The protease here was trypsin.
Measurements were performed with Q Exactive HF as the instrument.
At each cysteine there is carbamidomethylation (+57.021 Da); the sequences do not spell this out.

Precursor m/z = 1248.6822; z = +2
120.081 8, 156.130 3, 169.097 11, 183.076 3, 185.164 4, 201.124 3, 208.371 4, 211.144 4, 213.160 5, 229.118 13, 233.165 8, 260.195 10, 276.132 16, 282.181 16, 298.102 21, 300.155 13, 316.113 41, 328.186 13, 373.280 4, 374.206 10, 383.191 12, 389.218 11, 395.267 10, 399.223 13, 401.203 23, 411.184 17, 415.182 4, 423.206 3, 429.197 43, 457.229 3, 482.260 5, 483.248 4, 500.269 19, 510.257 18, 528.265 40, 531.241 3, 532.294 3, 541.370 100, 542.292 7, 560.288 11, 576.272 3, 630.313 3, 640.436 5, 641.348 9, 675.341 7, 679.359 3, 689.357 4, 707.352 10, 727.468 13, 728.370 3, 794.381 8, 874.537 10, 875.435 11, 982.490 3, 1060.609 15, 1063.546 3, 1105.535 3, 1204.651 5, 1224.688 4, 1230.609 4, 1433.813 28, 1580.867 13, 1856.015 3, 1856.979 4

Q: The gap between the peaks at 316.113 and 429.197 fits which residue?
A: That is a gap of 113.084, so it matches leucine or isoleucine (L/I) (residue mass 113.084).

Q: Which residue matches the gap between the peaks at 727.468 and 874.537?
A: Between the peaks lies a gap of 147.069, matching phenylalanine (F), for which the residue mass is 147.068.

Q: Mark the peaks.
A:
260.20  y2
373.28  y3
541.37  y5
640.44  y6
727.47  y7
874.54  y8
1060.61  y9
1433.81  y12
1580.87  y13
1856.02  y15
316.11  b3
429.20  b4
528.27  b5
641.35  b6
1063.55  b9
183.08  b2-H2O
298.10  b3-H2O
411.18  b4-H2O
510.26  b5-H2O
401.20  a4
500.27  a5
169.10  int(PA)
185.16  int(LV-CO)
201.12  int(DL-CO)
211.14  int(PL)
213.16  int(LV)
229.12  int(DL)
276.13  int(FQ)
282.18  int(PAI)
300.16  int(ADL)
328.19  int(DLV)
374.21  int(PLY)
389.22  int(IFQ)
395.27  int(PAIL)
399.22  int(ADLV)
560.29  int(PLYW)
707.35  int(PLYWF)
794.38  int(PLYWFS)
120.08  imm F

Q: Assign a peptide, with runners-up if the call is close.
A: EADLVIFQFPLYWFSVPAILK (very high, 99%)

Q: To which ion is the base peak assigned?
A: For m/z 541.370, the assignment is y5: the last 5 residues (PAILK), charge 1+.

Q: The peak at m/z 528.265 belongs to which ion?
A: The ion at m/z 528.265 is b5, corresponding to the first 5 residues (EADLV), charge 1+.